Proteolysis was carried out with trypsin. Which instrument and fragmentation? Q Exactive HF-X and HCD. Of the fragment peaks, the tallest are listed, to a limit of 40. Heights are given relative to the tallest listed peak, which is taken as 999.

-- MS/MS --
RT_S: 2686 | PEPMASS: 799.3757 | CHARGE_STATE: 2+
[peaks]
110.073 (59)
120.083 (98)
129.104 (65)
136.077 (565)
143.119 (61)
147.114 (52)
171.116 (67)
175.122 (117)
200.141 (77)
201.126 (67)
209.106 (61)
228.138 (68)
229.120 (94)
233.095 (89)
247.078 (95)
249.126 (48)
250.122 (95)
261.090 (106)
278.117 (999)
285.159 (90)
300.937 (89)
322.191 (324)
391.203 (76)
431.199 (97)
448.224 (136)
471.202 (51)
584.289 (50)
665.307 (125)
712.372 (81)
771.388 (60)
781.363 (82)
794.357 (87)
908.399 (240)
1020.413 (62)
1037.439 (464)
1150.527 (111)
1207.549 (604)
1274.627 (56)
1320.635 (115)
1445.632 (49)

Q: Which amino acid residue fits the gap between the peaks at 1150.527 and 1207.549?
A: Observed difference: 57.022. Matching residue: glycine (G). Residue mass: 57.021.

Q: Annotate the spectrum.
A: 278.117 is b2, 1207.549 is y10, 136.077 is imm Y, 1037.439 is y8, 322.191 is y2, 908.399 is y7, 448.224 is b4, 665.307 is y5, 175.122 is y1, 1320.635 is y11, 1150.527 is y9, 261.090 is b2-NH3, 120.083 is imm F, 431.199 is b4-NH3, 250.122 is a2, 285.159 is internal NIG, 794.357 is y6, 200.141 is internal NI-CO, 391.203 is b3, 228.138 is internal NI, 171.116 is internal IG, 1020.413 is y8-NH3, 143.119 is internal IG-CO

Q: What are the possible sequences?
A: YNIGIENENNDFR
Reliability: almost certain, 99%
Could also be: none close

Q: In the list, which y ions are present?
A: y1, y2, y5, y6, y7, y8, y9, y10 and y11.